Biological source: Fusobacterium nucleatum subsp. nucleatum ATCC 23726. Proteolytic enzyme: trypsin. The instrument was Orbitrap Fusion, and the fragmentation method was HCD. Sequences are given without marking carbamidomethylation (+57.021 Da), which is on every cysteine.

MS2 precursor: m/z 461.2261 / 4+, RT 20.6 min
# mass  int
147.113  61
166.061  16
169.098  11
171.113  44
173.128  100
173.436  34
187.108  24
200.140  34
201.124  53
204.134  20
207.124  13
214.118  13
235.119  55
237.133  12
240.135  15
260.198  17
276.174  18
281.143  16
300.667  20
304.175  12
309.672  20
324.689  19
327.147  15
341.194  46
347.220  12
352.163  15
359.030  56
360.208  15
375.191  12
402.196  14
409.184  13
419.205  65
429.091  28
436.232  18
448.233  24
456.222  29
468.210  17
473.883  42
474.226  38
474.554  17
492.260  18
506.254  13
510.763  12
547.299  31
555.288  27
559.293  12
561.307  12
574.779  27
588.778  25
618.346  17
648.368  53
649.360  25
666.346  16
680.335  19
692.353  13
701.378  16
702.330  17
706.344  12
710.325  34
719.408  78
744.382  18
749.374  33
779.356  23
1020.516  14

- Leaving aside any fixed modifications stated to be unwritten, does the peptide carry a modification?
  No, none to report.

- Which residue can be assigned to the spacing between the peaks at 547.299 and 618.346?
  A residue mass of 71.037, that of alanine (A), matches the observed gap of 71.047.

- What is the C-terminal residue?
  That is lysine (K).

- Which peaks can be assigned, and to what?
  - y1 +K, 147.113
- y2 +L, 260.198
- y5 +QDY, 666.346
- b2 +RF, 304.175
- b3 +D, 419.205
- b4 +K, 547.299
- b5 +A, 618.346
- b5++, 309.672
- b9++, 588.778
- b11++ +QD, 710.325
- b11+++, 473.883
- b5-H2O++, 300.667

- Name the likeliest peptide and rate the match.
  RFDKAEEYHQDYLK (very strong, 99%)

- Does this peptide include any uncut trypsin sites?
  n = 2; after R1 and K4.

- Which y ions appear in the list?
  y1, y2 and y5.

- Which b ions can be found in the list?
  b2, b3, b4, b5, b9 and b11.

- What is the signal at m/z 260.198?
  Ion: y2. m/z: 260.198. Corresponds to the last 2 residues (LK), charge 1+.